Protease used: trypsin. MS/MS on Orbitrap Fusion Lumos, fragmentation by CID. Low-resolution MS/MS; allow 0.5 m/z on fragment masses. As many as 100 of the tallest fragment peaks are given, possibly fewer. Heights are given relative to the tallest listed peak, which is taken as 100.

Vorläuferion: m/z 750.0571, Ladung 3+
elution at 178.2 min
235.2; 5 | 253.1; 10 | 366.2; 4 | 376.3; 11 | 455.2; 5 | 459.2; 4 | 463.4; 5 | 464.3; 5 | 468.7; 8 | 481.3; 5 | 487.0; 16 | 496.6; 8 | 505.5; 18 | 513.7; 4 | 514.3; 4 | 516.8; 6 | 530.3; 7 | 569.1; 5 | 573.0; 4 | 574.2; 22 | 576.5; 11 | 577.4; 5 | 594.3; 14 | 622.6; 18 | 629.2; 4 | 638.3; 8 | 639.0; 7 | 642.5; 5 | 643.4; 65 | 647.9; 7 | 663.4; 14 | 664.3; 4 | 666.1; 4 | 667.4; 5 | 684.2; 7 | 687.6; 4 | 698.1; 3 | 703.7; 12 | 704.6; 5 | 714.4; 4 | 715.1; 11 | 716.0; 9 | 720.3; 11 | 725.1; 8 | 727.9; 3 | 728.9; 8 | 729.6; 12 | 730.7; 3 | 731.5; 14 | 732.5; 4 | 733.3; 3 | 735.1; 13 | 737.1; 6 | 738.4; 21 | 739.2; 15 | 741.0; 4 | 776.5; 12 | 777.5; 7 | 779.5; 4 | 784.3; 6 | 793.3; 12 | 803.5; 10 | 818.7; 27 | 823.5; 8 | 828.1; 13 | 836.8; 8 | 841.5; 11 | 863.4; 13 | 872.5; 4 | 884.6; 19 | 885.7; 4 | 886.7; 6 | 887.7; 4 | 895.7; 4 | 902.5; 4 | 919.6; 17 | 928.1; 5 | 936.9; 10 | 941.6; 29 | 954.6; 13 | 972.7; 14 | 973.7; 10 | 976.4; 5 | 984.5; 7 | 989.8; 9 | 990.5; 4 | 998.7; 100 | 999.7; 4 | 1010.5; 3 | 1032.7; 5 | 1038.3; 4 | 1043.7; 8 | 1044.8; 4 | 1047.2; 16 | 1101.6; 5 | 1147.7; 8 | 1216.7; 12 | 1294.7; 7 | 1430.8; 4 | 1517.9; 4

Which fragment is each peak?
y2-18 at 235.2; y2 at 253.1; b2 at 459.2; y4 at 481.3; y9^2+ at 516.8; b3 at 530.3; y10^2+ at 574.2; y5 at 594.3; b4 at 643.4; y11^2+ at 647.9; y6-17 at 714.4; y6 at 731.5; y6 isotope at 732.5; y14^2+ at 803.5; b6-18 at 823.5; b13^2+ at 828.1; b6 at 841.5; b14^2+ at 884.6; y16^2+ at 895.7; y8-17 at 902.5; y8 at 919.6; b15^2+ at 941.6; b7 at 954.6; b16-18^2+ at 989.8; b16^2+ at 998.7; y9 at 1032.7; b17^2+ at 1047.2; b8 at 1101.6; y10 at 1147.7; b9 at 1216.7; y11 at 1294.7; b11 at 1430.8; b12 at 1517.9

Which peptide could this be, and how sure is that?
[TMT6plex]-DNAIPTIFDLTSHLNNPH
Confidence in the match: 99%

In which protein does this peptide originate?
52 kDa repressor of the inhibitor of the protein kinase (THAP12, O43422), residues 79 to 96.

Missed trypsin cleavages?
It has none.

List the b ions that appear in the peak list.
b2, b3, b4, b6, b7, b8, b9, b11, b12, b13, b14, b15, b16 and b17.